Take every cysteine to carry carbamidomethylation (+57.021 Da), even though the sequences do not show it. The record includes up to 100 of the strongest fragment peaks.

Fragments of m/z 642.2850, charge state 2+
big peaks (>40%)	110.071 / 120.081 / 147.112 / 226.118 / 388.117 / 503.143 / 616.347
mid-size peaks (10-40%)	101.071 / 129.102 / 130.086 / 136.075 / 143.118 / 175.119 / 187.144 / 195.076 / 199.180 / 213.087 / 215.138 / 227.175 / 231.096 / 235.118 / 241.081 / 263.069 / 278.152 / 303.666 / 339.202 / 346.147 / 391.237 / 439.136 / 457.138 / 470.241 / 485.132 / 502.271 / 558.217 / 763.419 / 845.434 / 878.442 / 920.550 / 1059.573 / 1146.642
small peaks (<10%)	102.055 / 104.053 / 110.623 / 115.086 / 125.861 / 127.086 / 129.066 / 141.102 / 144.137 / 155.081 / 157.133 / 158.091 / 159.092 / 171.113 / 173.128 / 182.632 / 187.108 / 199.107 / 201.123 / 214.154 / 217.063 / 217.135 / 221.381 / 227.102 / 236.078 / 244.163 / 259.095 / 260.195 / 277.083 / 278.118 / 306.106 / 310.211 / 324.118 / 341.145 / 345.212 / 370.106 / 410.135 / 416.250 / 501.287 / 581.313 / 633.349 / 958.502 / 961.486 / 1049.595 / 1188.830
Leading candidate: EEM[+15.9949]DFPQLMK (99%)
PTMs: oxidation on M3 | Molecular formula: C55H86N12O19S2 | Calculated monoisotopic mass: 1282.5574 Da | Precursor error: -1.5 ppm | Intensity explained: 46% | Bonds covered: 7 of 9 | Source protein: Eukaryotic translation initiation factor 3 subunit D (EIF3D, O15371) | Location: 172-181 | Taxon: Homo sapiens | Observed mass: 1282.555 Da | Order taken from the database: P6-Q7
Fragment matches: 101.071 (Q immonium), 102.055 (a1), 104.053 (M immonium), 120.081 (F immonium), 129.102 (y1-H2O), 130.086 (y1-NH3), 147.112 (y1), 231.096 (a2), 241.081 (b2-H2O), 259.095 (b2), 278.152 (y2), 339.202 (PQL internal), 388.117 (b3-H2O), 391.237 (y3), 410.135 (M[+15.9949]DF internal), 470.241 (PQLM internal), 501.287 (y4-H2O), 502.271 (y4-NH3), 503.143 (b4-H2O), 616.347 (y5), 763.419 (y6), 878.442 (y7)

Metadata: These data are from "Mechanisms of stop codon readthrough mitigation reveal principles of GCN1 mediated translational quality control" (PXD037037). Species in the dataset: Caenorhabditis elegans and Homo sapiens. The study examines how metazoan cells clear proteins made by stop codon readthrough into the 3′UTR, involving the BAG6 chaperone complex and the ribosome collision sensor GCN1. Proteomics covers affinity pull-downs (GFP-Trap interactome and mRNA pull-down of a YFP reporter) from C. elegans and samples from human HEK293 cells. Digest: trypsin. Run on Q Exactive HF, fragmented with HCD.